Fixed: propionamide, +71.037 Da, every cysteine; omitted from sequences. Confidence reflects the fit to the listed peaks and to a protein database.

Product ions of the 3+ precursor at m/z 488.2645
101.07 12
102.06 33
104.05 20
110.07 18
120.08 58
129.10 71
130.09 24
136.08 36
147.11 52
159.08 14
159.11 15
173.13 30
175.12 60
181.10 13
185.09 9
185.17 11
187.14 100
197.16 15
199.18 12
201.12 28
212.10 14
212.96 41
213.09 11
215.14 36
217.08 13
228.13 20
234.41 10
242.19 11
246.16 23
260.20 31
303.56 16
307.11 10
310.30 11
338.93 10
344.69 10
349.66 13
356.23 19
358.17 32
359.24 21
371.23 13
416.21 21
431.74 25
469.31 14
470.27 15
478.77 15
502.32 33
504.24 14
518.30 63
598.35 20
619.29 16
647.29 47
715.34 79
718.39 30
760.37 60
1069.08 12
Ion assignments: imm. E = 102.06, imm. M = 104.05, y1-H2O = 129.10, y1-NH3 = 130.09, y1 = 147.11, y2-H2O = 242.19, y2 = 260.20, b3 = 356.23, y3-H2O = 371.23, b4 = 469.31, y4 = 502.32, b5 = 598.35, y6 = 718.39
Suggested sequence: KNLIEM(ox)SELEIK [near certain, 99%]
PTMs: oxidation on M6; Formula: C63H111N15O22S; Error: -2.2 ppm; Share of listed intensity explained: 25%; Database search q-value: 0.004; Observed mass: 1461.772 Da; Residues whose order the peaks leave open: K1-L3, S7-E8, L9-E10

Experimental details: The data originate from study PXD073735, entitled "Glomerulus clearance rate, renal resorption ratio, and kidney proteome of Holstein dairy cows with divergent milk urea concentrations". Species of origin: Bos taurus. The peptides come from proteins digested with trypsin. The experiment used Q Exactive HF as its mass spectrometer.